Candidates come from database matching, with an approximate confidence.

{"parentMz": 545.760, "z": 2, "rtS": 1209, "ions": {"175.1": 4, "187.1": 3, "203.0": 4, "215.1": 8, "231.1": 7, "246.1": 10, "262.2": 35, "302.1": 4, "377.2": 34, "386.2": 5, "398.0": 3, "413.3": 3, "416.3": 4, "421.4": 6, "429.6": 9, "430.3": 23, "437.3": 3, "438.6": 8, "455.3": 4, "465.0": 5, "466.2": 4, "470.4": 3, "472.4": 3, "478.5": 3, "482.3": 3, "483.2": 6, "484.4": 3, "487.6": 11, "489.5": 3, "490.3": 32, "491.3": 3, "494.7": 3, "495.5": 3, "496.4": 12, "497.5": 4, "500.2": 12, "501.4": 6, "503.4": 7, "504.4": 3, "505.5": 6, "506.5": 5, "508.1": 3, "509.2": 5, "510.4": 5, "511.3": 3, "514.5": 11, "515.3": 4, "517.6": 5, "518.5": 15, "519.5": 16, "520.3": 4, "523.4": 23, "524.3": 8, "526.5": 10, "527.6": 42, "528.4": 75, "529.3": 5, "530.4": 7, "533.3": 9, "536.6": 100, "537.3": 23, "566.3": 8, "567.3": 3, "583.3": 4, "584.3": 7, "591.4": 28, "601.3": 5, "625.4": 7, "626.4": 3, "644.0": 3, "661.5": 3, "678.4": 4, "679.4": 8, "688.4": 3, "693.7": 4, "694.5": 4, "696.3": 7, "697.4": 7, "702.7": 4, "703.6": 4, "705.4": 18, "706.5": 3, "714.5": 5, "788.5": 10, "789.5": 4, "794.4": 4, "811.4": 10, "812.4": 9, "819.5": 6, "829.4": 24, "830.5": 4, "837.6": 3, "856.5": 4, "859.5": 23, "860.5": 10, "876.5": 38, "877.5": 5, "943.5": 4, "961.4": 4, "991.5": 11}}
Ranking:
1) VDGNNTIDSR	99%
Modifications: none
Calculated mass: 1089.5051 Da
Backbone bonds with an ion: 9 of 9
Fragment annotation:
536.6,prec-H2O++
876.5,y8
262.2,y2
377.2,y3
490.3,y4
591.4,y5
829.4,b8
859.5,y8-NH3
705.4,y6
496.4,y9++
500.2,b5
991.5,y9
811.4,b8-H2O
860.5,y8-NH3 iso1
215.1,b2
584.3,b6-NH3
696.3,b7-H2O
819.5,y7
483.2,b5-NH3
877.5,y8 iso1
714.5,b7
601.3,b6
386.2,b4
583.3,b6-H2O
830.5,b8 iso1
175.1,y1
688.4,y6-NH3
482.3,b5-H2O
491.3,y4 iso1
187.1,a2
706.5,y6 iso1

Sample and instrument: Enzyme: trypsin. Spectra from LTQ Orbitrap Velos, fragmentation method CID. MS2 resolution: low (0.5 m/z tolerance).